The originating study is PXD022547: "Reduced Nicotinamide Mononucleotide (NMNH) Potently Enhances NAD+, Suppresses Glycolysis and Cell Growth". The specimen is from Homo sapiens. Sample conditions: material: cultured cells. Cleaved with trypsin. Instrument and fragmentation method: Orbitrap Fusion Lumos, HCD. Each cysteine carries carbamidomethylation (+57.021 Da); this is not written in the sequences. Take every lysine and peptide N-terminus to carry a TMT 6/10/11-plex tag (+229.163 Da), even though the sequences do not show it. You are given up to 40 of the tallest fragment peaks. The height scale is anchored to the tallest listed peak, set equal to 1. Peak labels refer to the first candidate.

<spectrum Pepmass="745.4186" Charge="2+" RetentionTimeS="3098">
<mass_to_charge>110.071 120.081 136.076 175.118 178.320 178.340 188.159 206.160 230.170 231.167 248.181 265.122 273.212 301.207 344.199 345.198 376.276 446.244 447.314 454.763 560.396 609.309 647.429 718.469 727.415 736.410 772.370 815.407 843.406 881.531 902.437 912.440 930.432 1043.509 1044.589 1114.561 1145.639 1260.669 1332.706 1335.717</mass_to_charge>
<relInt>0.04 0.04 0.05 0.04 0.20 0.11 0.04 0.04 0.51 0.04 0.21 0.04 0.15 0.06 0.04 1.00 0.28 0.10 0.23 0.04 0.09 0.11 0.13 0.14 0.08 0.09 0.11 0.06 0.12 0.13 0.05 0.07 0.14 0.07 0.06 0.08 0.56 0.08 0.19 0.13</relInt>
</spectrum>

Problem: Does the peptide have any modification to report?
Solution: Yes (deamidation on N1).

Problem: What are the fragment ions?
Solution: y1 +K (376.276), y2 +A (447.314), y3 +I (560.396), y4 +S (647.429), y5 +A (718.469), y6 +Y (881.531), y7 +Y (1044.589), y8 +T (1145.639), b1 +N(+0.98) (345.198), b2 +T (446.244), b3 +Y (609.309), b4 +Y (772.370), b5 +A (843.406), b6 +S (930.432), b7 +I (1043.509), b8 +A (1114.561), b6-H2O (912.440), a5 (815.407), precursor-H2O++ (736.410), imm Y (136.076), intact tag (230.170)

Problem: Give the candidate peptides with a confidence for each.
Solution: N(+0.98)TYYASIAK
Chance of being right: 99%